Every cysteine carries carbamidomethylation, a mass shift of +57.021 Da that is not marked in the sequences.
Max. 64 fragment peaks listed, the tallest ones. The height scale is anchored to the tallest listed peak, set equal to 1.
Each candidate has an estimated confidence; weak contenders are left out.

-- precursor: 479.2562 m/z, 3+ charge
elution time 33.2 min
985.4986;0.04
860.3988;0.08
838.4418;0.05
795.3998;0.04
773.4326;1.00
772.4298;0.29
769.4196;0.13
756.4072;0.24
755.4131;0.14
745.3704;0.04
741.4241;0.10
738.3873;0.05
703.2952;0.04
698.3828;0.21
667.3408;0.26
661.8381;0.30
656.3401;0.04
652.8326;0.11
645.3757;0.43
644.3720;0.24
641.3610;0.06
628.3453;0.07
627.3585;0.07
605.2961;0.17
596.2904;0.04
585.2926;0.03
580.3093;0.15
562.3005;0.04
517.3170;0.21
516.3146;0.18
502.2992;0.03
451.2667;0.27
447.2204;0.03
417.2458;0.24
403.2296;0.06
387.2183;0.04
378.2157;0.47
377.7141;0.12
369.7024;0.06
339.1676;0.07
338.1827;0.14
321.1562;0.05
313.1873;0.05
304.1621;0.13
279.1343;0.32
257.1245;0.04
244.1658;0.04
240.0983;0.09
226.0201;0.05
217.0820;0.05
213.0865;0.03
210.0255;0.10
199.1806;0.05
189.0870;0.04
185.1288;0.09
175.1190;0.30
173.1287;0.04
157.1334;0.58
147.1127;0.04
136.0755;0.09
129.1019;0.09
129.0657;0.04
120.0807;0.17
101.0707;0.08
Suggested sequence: IIREEGASELYR
Conf.: near certain, 99%
Mods: none
Cleavages seen: 9 of 11
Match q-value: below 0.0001
Protein: Adenine nucleotide transporter bt1 (KIW84_060801, A0A9D4W3W1)
Measured neutral mass: 1434.747 Da
Stretches of unproven order: R3-E5
Annotated peaks: {"136.0755": "imm Y", "175.1190": "y1", "199.1806": "a2", "321.1562": "y2-NH3", "338.1827": "y2", "451.2667": "y3", "562.3005": "y4-H2O", "580.3093": "y4", "596.2904": "y10-H2O++", "605.2961": "y10++", "641.3610": "b5", "652.8326": "y11-H2O++", "661.8381": "y11++", "667.3408": "y5", "698.3828": "b6", "741.4241": "a7", "769.4196": "b7", "795.3998": "y7", "838.4418": "b8-H2O", "985.4986": "b9"}
Looks chimeric with: AIQQVLER, charge 2, m/z 478.78; its peaks: b2 185.1288, y2 304.1621, b3 313.1873, y3 417.2458, y4 516.3146, y5 644.3720, y6 772.4298

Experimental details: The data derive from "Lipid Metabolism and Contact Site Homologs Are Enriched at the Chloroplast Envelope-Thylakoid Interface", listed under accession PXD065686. The sample was obtained from Lathyrus oleraceus. Digested with trypsin. The data come from Orbitrap Eclipse.